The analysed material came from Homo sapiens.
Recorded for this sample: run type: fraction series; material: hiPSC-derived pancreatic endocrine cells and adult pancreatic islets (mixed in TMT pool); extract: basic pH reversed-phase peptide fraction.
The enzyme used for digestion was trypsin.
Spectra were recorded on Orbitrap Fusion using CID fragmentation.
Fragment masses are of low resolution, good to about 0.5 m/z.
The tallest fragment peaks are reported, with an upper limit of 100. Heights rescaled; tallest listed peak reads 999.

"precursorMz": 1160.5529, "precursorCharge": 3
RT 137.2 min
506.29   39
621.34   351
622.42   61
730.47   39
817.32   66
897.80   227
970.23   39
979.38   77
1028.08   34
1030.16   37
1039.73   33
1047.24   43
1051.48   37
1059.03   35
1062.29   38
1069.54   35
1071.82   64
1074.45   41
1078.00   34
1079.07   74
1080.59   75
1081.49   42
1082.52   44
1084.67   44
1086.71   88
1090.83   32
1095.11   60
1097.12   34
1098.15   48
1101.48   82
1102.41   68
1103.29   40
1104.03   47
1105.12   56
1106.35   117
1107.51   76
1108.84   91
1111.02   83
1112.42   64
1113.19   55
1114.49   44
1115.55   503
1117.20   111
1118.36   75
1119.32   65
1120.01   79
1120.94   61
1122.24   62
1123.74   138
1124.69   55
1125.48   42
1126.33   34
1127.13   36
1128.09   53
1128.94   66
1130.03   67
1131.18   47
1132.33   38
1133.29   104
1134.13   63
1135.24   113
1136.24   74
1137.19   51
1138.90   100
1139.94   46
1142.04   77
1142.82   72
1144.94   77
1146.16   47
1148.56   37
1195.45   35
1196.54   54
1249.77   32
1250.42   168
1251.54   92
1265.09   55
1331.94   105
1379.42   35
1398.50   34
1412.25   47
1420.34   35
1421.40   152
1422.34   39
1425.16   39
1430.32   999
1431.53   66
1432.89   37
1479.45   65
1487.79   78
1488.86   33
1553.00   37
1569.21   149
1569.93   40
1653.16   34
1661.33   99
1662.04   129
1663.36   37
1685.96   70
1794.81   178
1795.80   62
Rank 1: (+229.16)-IYDPVC(+57.02)GTDGNTYPNEC(+57.02)VLC(+57.02)FENRK(+229.16)
Match confidence: 0.99
Other candidates: none close
Elemental formula: C144[13C]8H233N37[15N]2O48S3
Calculated monoisotopic mass: 3478.6361 Da
Share of listed intensity explained: 46%
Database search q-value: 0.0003
Organism: Homo sapiens
Measured neutral mass: 3478.637 Da
Order taken from the database: P4-V5, C6-T8, P14-V18, C20-K25
Identified fragments: b2 506.29, b3 621.34, b3 iso1 622.42, b5 817.32, y12^2 897.80, y13^2 979.38, y6 1082.52, y15^2 1086.71, y16-H2O^2 1106.35, y16^2 1115.55, b8 1135.24, b8 iso1 1136.24, y7 1195.45, b9 1250.42, b9 iso1 1251.54, y20^2 1331.94, b11 1421.40, b11 iso1 1422.34, y22^2 1430.32, y24^2 1569.21, y12 1794.81, y12 iso1 1795.80